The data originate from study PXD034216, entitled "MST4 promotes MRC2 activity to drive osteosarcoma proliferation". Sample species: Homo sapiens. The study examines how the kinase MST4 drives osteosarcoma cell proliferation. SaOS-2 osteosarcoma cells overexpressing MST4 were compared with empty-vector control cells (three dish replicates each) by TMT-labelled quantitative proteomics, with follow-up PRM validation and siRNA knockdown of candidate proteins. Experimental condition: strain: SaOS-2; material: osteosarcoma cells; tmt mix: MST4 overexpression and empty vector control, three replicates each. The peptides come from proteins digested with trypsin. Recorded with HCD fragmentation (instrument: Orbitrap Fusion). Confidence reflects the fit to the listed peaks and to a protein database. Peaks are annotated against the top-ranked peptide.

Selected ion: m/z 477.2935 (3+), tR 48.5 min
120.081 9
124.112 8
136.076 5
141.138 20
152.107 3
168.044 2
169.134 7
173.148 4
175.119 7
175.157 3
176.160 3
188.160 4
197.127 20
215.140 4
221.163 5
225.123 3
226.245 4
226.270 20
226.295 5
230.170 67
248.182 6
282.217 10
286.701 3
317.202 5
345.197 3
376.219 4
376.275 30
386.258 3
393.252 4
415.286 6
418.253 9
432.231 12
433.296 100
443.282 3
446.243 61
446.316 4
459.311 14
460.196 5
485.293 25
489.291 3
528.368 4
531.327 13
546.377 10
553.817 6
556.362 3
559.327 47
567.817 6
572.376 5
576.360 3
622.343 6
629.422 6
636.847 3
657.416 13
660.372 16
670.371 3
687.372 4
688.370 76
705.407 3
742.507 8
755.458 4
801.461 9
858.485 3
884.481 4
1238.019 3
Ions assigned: y1+ +K(tmt) at 376.275; y2+ +G at 433.296; y3+ +L at 546.377; y4+ +T(-h2o) at 629.422; y5+ +L at 742.507; b1+ +(tmt)-S at 317.202; b2+ +E at 446.243; b3+ +L at 559.327; b4+ +E at 688.370; b5+ +L at 801.461; b6+ +T(-h2o) at 884.481; y2-H2O+ at 415.286; y3-H2O+ at 528.368; a2+ at 418.253; a3+ at 531.327; a4+ at 660.372; internal LT(-h2o)-CO at 169.134; internal LT(-h2o) at 197.127; tag ion at 230.170
Candidates, best first: {"(tmt)-SELELT(-h2o)LGK(tmt)": "good"}
Modifications: a TMT 6/10/11-plex tag on the N-terminus, dehydration on T6 and a TMT 6/10/11-plex tag on K9
Chemical formula: C59[13C]8H114N12[15N]2O19
Precursor error: -0.5 ppm
Intensity explained: 65%
Cleavages seen: 8 of 8
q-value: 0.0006
Organism: Homo sapiens
Residues the ladder does not order: none